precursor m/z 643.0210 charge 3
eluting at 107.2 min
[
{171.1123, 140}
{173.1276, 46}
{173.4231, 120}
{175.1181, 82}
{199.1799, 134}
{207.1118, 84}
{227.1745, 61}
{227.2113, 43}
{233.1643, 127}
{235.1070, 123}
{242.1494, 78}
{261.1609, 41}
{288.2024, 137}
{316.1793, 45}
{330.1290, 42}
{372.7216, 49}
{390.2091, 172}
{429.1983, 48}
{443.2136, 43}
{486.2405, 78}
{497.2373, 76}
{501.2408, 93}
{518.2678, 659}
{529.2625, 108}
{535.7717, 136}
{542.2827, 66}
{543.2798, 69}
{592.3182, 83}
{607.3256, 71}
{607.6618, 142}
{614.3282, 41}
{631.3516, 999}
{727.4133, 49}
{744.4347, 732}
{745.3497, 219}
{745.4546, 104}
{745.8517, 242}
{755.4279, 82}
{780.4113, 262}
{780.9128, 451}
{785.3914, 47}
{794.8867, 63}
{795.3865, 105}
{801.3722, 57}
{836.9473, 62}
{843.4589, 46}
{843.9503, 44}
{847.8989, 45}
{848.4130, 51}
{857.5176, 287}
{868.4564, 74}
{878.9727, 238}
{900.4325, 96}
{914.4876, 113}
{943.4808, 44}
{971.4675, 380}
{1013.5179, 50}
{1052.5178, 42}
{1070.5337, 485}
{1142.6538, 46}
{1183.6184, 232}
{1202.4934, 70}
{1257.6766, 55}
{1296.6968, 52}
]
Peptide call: no peptide assigned

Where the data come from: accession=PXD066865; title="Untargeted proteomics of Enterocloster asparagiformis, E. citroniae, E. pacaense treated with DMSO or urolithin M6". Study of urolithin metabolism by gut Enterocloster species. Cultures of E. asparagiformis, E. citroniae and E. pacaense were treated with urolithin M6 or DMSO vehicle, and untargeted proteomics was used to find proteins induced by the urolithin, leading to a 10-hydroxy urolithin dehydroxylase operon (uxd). Sample details: material: cell lysate; treatment: vehicle (DMSO); time: 4 h. The sample was digested using trypsin. Spectrometer: Orbitrap Fusion.